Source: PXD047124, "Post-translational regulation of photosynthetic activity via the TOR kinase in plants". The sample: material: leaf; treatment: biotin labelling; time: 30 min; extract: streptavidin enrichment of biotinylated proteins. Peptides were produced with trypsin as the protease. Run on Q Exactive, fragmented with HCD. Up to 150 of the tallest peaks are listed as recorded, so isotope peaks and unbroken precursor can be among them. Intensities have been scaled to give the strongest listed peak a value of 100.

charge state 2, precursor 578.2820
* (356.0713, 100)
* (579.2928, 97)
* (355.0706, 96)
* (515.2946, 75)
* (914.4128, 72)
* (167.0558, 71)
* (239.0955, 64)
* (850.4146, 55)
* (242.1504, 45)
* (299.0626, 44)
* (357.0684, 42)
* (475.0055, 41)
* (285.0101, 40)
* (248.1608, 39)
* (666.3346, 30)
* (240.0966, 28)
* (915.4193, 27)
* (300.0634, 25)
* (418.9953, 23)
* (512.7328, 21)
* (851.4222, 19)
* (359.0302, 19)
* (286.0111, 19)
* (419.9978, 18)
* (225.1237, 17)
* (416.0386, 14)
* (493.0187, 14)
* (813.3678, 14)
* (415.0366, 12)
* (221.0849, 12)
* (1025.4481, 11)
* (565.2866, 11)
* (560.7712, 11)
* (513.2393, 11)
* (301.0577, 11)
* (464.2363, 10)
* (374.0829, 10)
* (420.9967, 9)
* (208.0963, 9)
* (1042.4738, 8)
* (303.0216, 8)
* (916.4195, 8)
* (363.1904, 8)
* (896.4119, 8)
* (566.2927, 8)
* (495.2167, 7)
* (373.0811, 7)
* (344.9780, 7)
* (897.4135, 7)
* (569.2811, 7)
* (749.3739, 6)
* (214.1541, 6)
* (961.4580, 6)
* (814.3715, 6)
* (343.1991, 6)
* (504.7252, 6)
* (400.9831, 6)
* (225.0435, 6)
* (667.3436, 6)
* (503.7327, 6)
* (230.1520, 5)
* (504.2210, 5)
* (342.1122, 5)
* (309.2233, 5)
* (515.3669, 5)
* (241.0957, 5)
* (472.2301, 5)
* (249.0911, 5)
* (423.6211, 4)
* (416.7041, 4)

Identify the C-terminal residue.
Residue: lysine (K).

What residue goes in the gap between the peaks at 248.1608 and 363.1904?
The distance between the peaks is 115.0296, which fits the residue mass of aspartate (D), 115.0269.

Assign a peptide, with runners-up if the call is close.
IQTM[+15.9949]TTTDTK 99%

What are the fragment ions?
- 914.4128: y8
- 850.4146: y8-64
- 242.1504: b2
- 248.1608: y2
- 666.3346: y6
- 915.4193: y8 iso1
- 512.7328: y9-18^2
- 851.4222: y8-64 iso1
- 225.1237: b2-17
- 813.3678: y7
- 1025.4481: y9-17
- 565.2866: y5
- 513.2393: y9-18^2 iso1
- 464.2363: y4
- 1042.4738: y9
- 916.4195: y8 iso2
- 363.1904: y3
- 896.4119: y8-18
- 566.2927: y5 iso1
- 897.4135: y8-18 iso1
- 569.2811: precursor-18^2
- 749.3739: y7-64
- 214.1541: a2
- 814.3715: y7 iso1
- 343.1991: b3
- 667.3436: y6 iso1
- 230.1520: y2-18

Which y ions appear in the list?
y2, y3, y4, y5, y6, y7, y8 and y9.